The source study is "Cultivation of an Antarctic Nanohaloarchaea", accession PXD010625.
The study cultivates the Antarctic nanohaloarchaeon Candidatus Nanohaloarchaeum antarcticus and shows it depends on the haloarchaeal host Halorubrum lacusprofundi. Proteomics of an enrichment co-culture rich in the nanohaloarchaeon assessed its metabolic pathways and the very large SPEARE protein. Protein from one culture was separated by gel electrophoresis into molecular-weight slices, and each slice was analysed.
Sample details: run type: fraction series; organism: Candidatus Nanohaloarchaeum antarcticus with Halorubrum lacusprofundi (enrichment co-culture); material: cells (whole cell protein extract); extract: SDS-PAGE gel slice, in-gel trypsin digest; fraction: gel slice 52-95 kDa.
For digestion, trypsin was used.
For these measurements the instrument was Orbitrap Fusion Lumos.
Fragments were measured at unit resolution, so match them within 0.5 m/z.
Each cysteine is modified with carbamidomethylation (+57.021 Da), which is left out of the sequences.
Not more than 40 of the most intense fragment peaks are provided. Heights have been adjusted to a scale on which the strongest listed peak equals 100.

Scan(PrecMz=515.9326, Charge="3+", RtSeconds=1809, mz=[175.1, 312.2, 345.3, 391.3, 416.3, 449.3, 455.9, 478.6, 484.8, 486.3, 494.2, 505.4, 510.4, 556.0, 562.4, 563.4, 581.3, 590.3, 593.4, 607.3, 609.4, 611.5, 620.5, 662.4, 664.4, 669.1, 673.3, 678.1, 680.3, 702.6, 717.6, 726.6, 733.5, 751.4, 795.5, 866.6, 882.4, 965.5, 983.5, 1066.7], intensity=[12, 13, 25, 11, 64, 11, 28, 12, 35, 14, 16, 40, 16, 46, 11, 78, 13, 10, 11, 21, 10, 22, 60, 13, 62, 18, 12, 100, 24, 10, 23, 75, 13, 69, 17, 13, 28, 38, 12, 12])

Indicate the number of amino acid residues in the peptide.
It has 15 residues.

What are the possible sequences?
AAAEHTVAMTFAVAR - near certain

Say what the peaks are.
{"y1": 175.1, "y3": 345.3, "y4": 416.3, "y5": 563.4, "y6": 664.4, "y7": 795.5, "y9": 965.5, "y10": 1066.7, "y13++": 702.6, "b6": 581.3, "b7": 680.3, "b8": 751.4, "b9": 882.4, "b10": 983.5, "y11-H2O++": 593.4}

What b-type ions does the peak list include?
b6, b7, b8, b9 and b10.

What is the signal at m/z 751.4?
At m/z 751.4 the ion is b8, which denotes the first 8 residues (AAAEHTVA), charge 1+.

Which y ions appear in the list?
y1, y3, y4, y5, y6, y7, y9, y10 and y13.